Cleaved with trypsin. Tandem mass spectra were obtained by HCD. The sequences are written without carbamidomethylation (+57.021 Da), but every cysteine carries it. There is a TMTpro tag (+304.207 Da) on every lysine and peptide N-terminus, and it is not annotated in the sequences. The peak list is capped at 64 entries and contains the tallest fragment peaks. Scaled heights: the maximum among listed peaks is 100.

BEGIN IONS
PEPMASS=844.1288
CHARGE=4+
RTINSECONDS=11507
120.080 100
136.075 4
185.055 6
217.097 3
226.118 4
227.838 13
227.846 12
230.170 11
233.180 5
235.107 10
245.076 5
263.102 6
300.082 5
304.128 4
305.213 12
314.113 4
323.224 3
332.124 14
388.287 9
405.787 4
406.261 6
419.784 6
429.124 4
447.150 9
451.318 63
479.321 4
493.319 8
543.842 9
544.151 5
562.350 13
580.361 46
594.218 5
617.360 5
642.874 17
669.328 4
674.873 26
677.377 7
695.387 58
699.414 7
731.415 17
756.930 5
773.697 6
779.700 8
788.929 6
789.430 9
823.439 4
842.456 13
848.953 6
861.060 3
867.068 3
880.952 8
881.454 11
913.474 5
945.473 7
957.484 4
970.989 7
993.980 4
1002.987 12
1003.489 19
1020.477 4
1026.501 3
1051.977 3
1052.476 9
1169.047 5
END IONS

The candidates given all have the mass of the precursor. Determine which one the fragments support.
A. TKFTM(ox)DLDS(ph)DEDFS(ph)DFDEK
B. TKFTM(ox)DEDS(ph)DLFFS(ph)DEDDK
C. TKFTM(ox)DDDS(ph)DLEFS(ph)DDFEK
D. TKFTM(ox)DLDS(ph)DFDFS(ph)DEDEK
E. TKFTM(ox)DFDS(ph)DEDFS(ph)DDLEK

Option A. Looking at matched b and y ions, we get 14 for A, 7 for B, 11 for C, 12 for D and 8 for E.

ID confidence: very high, 99%
Annotation: 451.318 (y(1)), 580.361 (y(2)), 695.387 (y(3)), 842.456 (y(4)), 957.484 (y(5)), 406.261 (b(1)), 419.784 (b(2)^2), 493.319 (b(3)^2), 543.842 (b(4)^2), 617.360 (b(5)^2), 674.873 (b(6)^2), 731.415 (b(7)^2), 788.929 (b(8)^2), 1051.977 (b(12)^2), 562.350 (y(2)-H2O), 677.377 (y(3)-H2O), 1026.501 (y(6)-H3PO4), 823.439 (b(9)-H3PO4^2), 880.952 (b(10)-H3PO4^2), 945.473 (b(11)-H3PO4^2), 1002.987 (b(12)-H3PO4^2), 235.107 (int. DF-CO), 245.076 (int. DE), 263.102 (int. DF), 120.080 (immonium F), 305.213 (tag ion), 789.430 (b(8)^2+i), 881.454 (b(10)-H3PO4^2+i), 1003.489 (b(12)-H3PO4^2+i)